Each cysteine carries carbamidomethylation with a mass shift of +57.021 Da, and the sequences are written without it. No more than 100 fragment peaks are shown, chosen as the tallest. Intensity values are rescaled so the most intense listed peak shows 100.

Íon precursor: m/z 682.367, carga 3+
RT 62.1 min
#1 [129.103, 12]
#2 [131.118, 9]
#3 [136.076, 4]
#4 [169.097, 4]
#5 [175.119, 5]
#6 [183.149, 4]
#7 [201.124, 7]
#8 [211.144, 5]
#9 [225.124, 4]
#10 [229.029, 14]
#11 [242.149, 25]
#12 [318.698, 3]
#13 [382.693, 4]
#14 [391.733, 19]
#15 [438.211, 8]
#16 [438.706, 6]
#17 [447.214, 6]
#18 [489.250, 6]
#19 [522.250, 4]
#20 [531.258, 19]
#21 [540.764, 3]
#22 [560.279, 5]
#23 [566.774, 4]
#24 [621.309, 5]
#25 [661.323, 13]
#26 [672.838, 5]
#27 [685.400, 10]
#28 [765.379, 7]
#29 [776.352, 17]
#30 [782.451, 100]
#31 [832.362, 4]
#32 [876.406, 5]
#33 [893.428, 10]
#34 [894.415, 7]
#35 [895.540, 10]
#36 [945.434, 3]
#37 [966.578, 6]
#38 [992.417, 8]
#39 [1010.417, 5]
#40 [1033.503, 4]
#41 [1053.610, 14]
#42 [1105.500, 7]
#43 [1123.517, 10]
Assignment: QHQGGLGSQVSALPPNSLVR [90%]
PTMs: none
Elemental formula: C87H145N29O28
Calculated monoisotopic mass: 2044.0814 Da
Intensity explained: 58%
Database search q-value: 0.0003
Protein: Protein bassoon (BSN, Q9UPA5)
Location: 2872-2891
Precursor neutral mass: 2044.079 Da
Order taken from the database: Q1-L6, G7-S8, P15-V19
Fragment assignments: 175.119: y1 | 685.400: y6 | 782.451: y7 | 391.733: y7(2+) | 895.540: y8 | 966.578: y9 | 1053.610: y10 | 621.309: b6 | 765.379: b8 | 893.428: b9 | 447.214: b9(2+) | 876.406: b9-NH3 | 438.211: b9-H2O(2+) | 438.706: b9-NH3(2+) | 531.258: b11-H2O(2+) | 566.774: b12-H2O(2+) | 183.149: internal LP-CO | 201.124: internal SL | 211.144: internal LP

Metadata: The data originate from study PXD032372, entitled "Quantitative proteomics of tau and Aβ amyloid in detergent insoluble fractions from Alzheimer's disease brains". Organism: Homo sapiens. The sample: material: frontal cortex; clinical group: Alzheimer's disease. The digesting enzyme was trypsin. The mass spectrometer used was Orbitrap Eclipse, with HCD as the fragmentation method.